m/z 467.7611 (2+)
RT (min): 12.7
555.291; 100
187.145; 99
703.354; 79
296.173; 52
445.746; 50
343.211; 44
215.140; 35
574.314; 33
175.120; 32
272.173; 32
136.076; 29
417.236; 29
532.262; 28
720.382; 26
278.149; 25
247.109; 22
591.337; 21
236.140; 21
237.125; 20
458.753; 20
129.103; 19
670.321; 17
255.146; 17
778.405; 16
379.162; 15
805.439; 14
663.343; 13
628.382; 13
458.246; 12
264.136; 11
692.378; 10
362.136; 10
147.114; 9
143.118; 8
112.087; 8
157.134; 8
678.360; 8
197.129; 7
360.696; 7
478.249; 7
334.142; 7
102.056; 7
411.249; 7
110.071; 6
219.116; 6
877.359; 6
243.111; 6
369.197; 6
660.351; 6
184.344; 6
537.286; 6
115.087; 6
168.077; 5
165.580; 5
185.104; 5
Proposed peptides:
  TLEYRPR (confidence 95%)
PTMs: none | Calculated mass: 933.5032 Da | Precursor mass error: +4.7 ppm | Share of listed intensity explained: 50% | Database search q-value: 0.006 | Protein: 3-hydroxyacyl-CoA dehydrogenase (SAMN02745219_01818, A0A1M6GSR3) | Residues: 324-330
What each peak is:
555.291; 100 "n/a"
187.145; 99 "a2"
703.354; 79 "y5-NH3"
296.173; 52 "y4(2+)"
445.746; 50 "n/a"
343.211; 44 "n/a"
215.140; 35 "b2"
574.314; 33 "y4-NH3"
175.120; 32 "y1"
272.173; 32 "y2"
136.076; 29 "Y immonium"
417.236; 29 "y6(2+)"
532.262; 28 "n/a"
720.382; 26 "y5"
278.149; 25 "n/a"
247.109; 22 "n/a"
591.337; 21 "y4"
236.140; 21 "n/a"
237.125; 20 "n/a"
458.753; 20 "p-H2O(2+)"
129.103; 19 "n/a"
670.321; 17 "n/a"
255.146; 17 "y2-NH3"
778.405; 16 "n/a"
379.162; 15 "n/a"
805.439; 14 "n/a"
663.343; 13 "b5"
628.382; 13 "n/a"
458.246; 12 "n/a"
264.136; 11 "n/a"
692.378; 10 "n/a"
362.136; 10 "n/a"
147.114; 9 "n/a"
143.118; 8 "n/a"
112.087; 8 "R-NH3 immonium"
157.134; 8 "n/a"
678.360; 8 "n/a"
197.129; 7 "b2-H2O"
360.696; 7 "y5(2+)"
478.249; 7 "n/a"
334.142; 7 "n/a"
102.056; 7 "E immonium"
411.249; 7 "y3-NH3"
110.071; 6 "n/a"
219.116; 6 "n/a"
877.359; 6 "n/a"
243.111; 6 "n/a"
369.197; 6 "n/a"
660.351; 6 "n/a"
184.344; 6 "n/a"
537.286; 6 "n/a"
115.087; 6 "n/a"
168.077; 5 "n/a"
165.580; 5 "n/a"
185.104; 5 "n/a"

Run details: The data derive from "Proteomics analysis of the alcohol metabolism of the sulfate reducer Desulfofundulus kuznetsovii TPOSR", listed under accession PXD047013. Sample origin: Desulfofundulus sp. TPOSR. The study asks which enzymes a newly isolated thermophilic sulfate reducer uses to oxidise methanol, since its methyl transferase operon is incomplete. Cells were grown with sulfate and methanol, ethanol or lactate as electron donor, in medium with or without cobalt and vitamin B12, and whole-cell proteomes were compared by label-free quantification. Experimental condition: strain: TPOSR (DSM 110707); genome: GCF_011393055.1; material: cells; treatment: lactate (20 mM) as electron donor; time: mid-exponential phase. Proteins were cut into peptides with trypsin. Instrument: Orbitrap Exploris 480, HCD.